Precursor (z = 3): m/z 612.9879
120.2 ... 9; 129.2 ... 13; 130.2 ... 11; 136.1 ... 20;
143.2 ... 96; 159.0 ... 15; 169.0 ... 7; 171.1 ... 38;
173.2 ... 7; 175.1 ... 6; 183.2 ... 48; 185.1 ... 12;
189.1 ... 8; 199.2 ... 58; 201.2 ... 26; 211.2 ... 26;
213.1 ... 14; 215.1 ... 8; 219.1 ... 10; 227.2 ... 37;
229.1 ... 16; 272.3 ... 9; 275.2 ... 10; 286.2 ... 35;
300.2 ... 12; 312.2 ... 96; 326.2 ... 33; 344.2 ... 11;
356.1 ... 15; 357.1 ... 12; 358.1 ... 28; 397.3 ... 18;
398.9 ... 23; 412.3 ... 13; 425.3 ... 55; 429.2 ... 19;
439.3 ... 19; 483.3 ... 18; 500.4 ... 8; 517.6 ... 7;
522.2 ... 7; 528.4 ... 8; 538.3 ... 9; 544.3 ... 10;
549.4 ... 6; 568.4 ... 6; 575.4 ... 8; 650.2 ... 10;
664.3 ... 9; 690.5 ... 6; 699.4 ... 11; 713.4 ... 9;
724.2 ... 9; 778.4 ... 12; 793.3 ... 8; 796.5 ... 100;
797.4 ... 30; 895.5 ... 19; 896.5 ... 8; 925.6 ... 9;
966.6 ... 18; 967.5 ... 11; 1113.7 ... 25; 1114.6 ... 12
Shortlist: {"GLDLDPIFAVPTDAHGAK": 0.99}
PTMs: none
Calculated monoisotopic mass: 1835.9418 Da
Matched intensity: 43%
Bond coverage: 10 of 17
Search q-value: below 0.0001
Organism: Mycolicibacterium smegmatis
Observed mass: 1835.942 Da
Explained peaks: 275.2 y(3)+ +GAK | 412.3 y(4)+ +H | 483.3 y(5)+ +A | 699.4 y(7)+ +TD | 796.5 y(8)+ +P | 398.9 y(8)++ | 895.5 y(9)+ +V | 966.6 y(10)+ +A | 1113.7 y(11)+ +F | 171.1 b(2)+ +GL | 286.2 b(3)+ +D | 713.4 b(14)++ | 129.2 y(1)-H2O+ | 201.2 y(2)-NH3+ | 778.4 y(8)-H2O+ | 439.3 y(9)-H2O++ | 143.2 a(2)+ | 120.2 Imm-F | 797.4 y(8)+ 13C | 896.5 y(9)+ 13C | 967.5 y(10)+ 13C | 1114.6 y(11)+ 13C

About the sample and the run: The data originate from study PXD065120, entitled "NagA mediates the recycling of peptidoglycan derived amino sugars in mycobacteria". Sample source (organism): Mycolicibacterium smegmatis. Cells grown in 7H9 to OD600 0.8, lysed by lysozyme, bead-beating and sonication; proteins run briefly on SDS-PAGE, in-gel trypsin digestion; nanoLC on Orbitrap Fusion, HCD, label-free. The sample: material: whole cells; medium: Middlebrook 7H9; time: mid-exponential phase (OD600 0.8); genotype: wild type. Proteolytic enzyme: trypsin. Spectra were acquired on Orbitrap Fusion. Fragment m/z values are accurate only to about 0.5.